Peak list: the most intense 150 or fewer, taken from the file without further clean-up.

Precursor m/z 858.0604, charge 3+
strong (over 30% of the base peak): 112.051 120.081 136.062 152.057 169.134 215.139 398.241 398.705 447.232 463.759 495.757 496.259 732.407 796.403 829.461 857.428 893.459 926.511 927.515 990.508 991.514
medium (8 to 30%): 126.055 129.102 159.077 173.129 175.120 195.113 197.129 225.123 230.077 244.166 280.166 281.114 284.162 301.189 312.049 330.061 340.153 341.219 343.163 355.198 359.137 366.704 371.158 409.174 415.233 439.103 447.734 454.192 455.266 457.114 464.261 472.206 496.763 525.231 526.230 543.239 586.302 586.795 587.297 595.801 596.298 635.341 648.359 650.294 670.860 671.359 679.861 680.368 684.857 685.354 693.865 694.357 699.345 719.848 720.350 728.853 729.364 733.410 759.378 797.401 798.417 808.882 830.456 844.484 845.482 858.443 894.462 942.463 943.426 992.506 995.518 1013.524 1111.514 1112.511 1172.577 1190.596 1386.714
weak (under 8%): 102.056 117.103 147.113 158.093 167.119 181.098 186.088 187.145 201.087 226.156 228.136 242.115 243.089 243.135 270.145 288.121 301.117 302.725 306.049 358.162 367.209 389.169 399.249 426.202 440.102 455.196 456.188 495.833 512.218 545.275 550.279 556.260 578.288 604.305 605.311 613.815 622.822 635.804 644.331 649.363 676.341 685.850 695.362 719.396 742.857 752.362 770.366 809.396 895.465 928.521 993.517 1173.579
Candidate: ELDNAPS(+79.97)RKNT(+79.97)PVPPPPM(+15.99)GGPPK (prob. 99%)
Monoisotopic mass: 2571.1594 Da | Precursor mass error: -0.0 ppm | Intensity explained: 46% | Protein: Golgi reassembly stacking protein (NCU09217, Q1K6C8) | Taxon: Neurospora crassa
Explained peaks:
* 147.113 = y1
* 244.166 = y2
* 341.219 = y3
* 398.241 = y4
* 455.266 = y5
* 228.136 = y5++
* 699.345 = y7
* 796.403 = y8
* 398.705 = y8++
* 893.459 = y9
* 447.232 = y9++
* 990.508 = y10
* 495.757 = y10++
* 243.135 = b2
* 358.162 = b3
* 472.206 = b4
* 543.239 = b5
* 129.102 = y1-H2O
* 226.156 = y2-H2O
* 732.407 = y8-CH4SO
* 366.704 = y8-CH4SO++
* 829.461 = y9-CH4SO
* 415.233 = y9-CH4SO++
* 926.511 = y10-CH4SO
* 463.759 = y10-CH4SO++
* 635.341 = y13-H3PO4++
* 225.123 = b2-H2O
* 340.153 = b3-H2O
* 454.192 = b4-H2O
* 525.231 = b5-H2O
* 742.857 = b13-H3PO4++
* 102.056 = a1
* 215.139 = a2
* 301.117 = internal DNA
* 343.163 = internal LDN
* 359.137 = internal PM(+15.99)GG
* 399.249 = internal RKN
* 367.209 = y8-CH4SO++ iso1
* 447.734 = y9++ iso1
* 455.196 = b4-H2O iso1
* 464.261 = y10-CH4SO++ iso1
* 496.259 = y10++ iso1
* 496.763 = y10++ iso2
* 526.230 = b5-H2O iso1
* 733.410 = y8-CH4SO iso1
* 797.401 = y8 iso1
* 894.462 = y9 iso1
* 895.465 = y9 iso2
* 927.515 = y10-CH4SO iso1
* 928.521 = y10-CH4SO iso2
* 991.514 = y10 iso1

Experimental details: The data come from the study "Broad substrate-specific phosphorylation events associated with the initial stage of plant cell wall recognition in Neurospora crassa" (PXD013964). Sample from Neurospora crassa. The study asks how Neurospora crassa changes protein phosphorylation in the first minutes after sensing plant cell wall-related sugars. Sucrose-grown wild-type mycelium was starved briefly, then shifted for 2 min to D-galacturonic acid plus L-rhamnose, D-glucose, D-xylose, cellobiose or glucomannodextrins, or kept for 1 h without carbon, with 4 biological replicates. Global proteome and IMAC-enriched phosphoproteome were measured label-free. Sample conditions: strain: FGSC 2489; genotype: wild type; medium: Vogel's salts, pre-grown on 2% sucrose; treatment: D-glucose; dose: 2 mM; time: 2 minute; extract: IMAC phosphopeptide enrichment. Proteins were proteolysed with trypsin. Mass spectrometer: Q Exactive.